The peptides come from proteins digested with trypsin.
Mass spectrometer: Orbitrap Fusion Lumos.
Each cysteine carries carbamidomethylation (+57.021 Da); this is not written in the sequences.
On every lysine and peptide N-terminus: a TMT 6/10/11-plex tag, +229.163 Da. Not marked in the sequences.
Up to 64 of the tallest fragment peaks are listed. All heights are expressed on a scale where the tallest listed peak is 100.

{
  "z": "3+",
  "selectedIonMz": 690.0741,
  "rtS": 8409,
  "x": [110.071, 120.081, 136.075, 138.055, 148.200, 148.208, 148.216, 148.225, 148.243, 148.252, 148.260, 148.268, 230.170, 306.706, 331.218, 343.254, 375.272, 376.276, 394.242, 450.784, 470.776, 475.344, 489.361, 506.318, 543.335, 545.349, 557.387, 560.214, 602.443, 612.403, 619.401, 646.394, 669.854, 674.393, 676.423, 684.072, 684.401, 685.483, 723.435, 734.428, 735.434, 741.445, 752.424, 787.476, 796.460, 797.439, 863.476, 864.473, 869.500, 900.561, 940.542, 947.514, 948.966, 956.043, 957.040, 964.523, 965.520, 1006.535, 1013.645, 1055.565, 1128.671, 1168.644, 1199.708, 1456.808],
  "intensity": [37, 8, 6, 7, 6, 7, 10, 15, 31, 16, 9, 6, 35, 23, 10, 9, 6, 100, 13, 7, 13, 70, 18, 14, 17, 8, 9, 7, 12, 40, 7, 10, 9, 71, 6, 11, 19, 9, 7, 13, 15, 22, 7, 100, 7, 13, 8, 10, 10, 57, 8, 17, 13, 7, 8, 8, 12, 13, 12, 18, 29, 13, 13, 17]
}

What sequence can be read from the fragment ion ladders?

The precursor ion at m/z 690.0741 carries charge 3+, so its neutral mass is 2067.200 Da.

Here is the y series, read from the C-terminus and starting from water plus a proton (19.018):
y1 376.276: +357.258 = K(+229.16)
y2 475.344: +99.068 = V
y3 612.403: +137.059 = H
y4 741.445: +129.042 = E
y5 869.500: +128.055 = Q
y6 940.542: +71.042 = A
y7 1055.565: +115.023 = D
y8 1168.644: +113.079 = L/I
MH+ exceeds the last y ion by 899.56, corresponding to an unresolved gap

b ladder, read from the N-terminal end, beginning with a proton (1.007):
b1 331.218: +330.211 = T with the terminal +229.16
b3 545.349: +214.131 = a gap that fits L/I + T (order open)
b4 674.393: +129.044 = E
b5 787.476: +113.083 = L/I
b6 900.561: +113.085 = L/I
b7 1013.645: +113.084 = L/I
b8 1128.671: +115.026 = D
b9 1199.708: +71.037 = A
b11 1456.808: +257.100 = a gap that fits A + W, or C(+57.02) + P, or E + Q (order open)
What is left from the last b ion to MH+ less water: 593.39 = an unresolved gap

These singly charged ions give only part of the sequence: T[214.131 Da]ELLLDAQEHVK. I and L are not distinguished.

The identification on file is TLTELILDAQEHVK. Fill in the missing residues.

- LT: calculated 214.132, observed 214.131
Peptide mass: 2067.198 Da (calculated).

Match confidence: high
Labelled peaks: [(110.071, "imm(H)"), (230.170, "intact tag"), (306.706, "y3^2"), (331.218, "b1"), (376.276, "y1"), (470.776, "y6^2"), (475.344, "y2"), (545.349, "b3"), (612.403, "y3"), (646.394, "a4"), (674.393, "b4"), (684.072, "precursor-H2O^3"), (684.401, "precursor-NH3^3"), (723.435, "y4-H2O"), (741.445, "y4"), (787.476, "b5"), (797.439, "b12^2"), (869.500, "y5"), (900.561, "b6"), (940.542, "y6"), (1013.645, "b7"), (1055.565, "y7"), (1128.671, "b8"), (1168.644, "y8"), (1199.708, "b9"), (1456.808, "b11")]